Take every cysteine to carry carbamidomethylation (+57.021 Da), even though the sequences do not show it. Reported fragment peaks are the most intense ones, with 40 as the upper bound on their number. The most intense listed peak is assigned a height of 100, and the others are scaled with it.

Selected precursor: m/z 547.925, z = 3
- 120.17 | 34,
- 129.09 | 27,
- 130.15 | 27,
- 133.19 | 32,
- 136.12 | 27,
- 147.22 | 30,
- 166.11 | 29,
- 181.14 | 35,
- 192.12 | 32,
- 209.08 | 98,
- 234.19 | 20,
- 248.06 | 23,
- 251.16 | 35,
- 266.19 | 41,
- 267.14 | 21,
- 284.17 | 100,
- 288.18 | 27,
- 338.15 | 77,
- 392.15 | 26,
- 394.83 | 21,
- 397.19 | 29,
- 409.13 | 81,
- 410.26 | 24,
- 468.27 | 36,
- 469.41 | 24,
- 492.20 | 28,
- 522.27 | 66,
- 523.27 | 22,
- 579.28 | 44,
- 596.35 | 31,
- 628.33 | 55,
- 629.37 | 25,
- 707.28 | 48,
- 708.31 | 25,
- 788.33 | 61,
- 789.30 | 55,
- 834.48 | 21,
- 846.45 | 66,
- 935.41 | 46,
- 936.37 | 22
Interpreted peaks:
| m/z | ion |
|---|---|
| 147.22 | y1 |
| 284.17 | y2 |
| 397.19 | y3 |
| 468.27 | y4 |
| 628.33 | y5 |
| 788.33 | y6 |
| 394.83 | y6++ |
| 935.41 | y7 |
| 209.08 | b2 |
| 338.15 | b3 |
| 409.13 | b4 |
| 522.27 | b5 |
| 579.28 | b6 |
| 707.28 | b7 |
| 129.09 | y1-H2O |
| 130.15 | y1-NH3 |
| 266.19 | y2-H2O |
| 181.14 | a2 |
| 120.17 | imm F |
| 410.26 | b4 iso1 |
| 523.27 | b5 iso1 |
| 629.37 | y5 iso1 |
| 708.31 | b7 iso1 |
| 936.37 | y7 iso1 |
Best candidate: AHEALGQFCCALHK
Estimated confidence: 99%
Formula: C70H108N22O20S2 | Theoretical neutral mass: 1640.7552 Da | Intensity explained: 68% | Backbone bonds with an ion: 12 of 13 | Protein: Importin-4 (IPO4, Q8TEX9) | Location: 717-730 | Protein's organism: Homo sapiens | Observed mass: 1640.753 Da | Peptide ends: one end was not made by the enzyme | Residues whose order the peaks leave open: A1-H2

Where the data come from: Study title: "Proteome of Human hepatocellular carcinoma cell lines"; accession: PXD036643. Taxon: Homo sapiens. Recorded for this sample: run type: fraction series; strain: HCCLM3; material: cultured cells; health: hepatocellular carcinoma; medium: DMEM with 10% fetal bovine serum; extract: whole-cell lysate tryptic peptides, high-pH reversed-phase fractionated; fraction: 5. The enzyme used for digestion was trypsin. The spectra come from Q Exactive HF, and fragmentation was by HCD. The fragment scans are low resolution (about ±0.5 m/z).